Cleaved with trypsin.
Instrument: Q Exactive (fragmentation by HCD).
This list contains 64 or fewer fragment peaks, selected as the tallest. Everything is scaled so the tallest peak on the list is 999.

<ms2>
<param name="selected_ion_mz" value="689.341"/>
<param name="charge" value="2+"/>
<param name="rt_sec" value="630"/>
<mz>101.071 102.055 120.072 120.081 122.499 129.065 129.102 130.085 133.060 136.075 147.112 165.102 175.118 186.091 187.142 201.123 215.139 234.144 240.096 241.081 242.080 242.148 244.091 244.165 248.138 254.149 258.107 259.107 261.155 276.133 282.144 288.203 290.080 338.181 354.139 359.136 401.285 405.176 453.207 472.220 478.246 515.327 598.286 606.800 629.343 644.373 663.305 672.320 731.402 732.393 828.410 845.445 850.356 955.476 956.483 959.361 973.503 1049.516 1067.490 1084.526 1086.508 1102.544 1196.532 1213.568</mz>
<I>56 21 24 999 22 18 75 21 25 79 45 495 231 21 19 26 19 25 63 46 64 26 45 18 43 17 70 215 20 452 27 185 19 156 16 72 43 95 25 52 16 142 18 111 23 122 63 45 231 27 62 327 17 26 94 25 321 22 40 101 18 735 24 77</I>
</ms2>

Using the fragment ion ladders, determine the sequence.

Neutral precursor mass: 1376.667 Da, from m/z 689.341 at charge 2+.

y ions, from the C-terminus, starting at water plus a proton (19.018):
y1 175.118: +156.100 = R
y2 288.203: +113.085 = L/I
y3 401.285: +113.082 = L/I
y4 515.327: +114.042 = N
y5 644.373: +129.046 = E
y6 731.402: +87.029 = S
y7 845.445: +114.043 = N
y8 973.503: +128.058 = Q
y9 1102.544: +129.041 = E
MH+ minus the last y ion: 275.13 = maybe F + Q, or K + M(+15.99); order not shown

b ions: N-terminus first, starting mass one proton (1.007):
b2 276.133: +275.126 = maybe F + Q, or K + M(+15.99); order not shown
b3 405.176: +129.043 = E

These steps get as far as <275.126>EQNSENLLR, leaving the gaps open. L = Leu or Ile.

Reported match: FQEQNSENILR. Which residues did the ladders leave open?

275.126 = FQ (calculated 275.127)
Whole peptide: calculated 1376.668 Da, measured 1376.667.

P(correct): 0.99
Fragment matches: y1 at 175.12, y2 at 288.20, y3 at 401.29, y4 at 515.33, y5 at 644.37, y6 at 731.40, y7 at 845.45, y8 at 973.50, y9 at 1102.54, b2 at 276.13, b3 at 405.18, y8-NH3 at 956.48, y8-H2O²⁺ at 478.25, y9-H2O at 1084.53, y10-NH3 at 1213.57, y10-H2O²⁺ at 606.80, b2-NH3 at 259.11, a2 at 248.14, internal QE-H2O at 240.10, internal EN at 244.09, internal QE at 258.11, Imm-Q at 101.07, Imm-E at 102.06, Imm-F at 120.08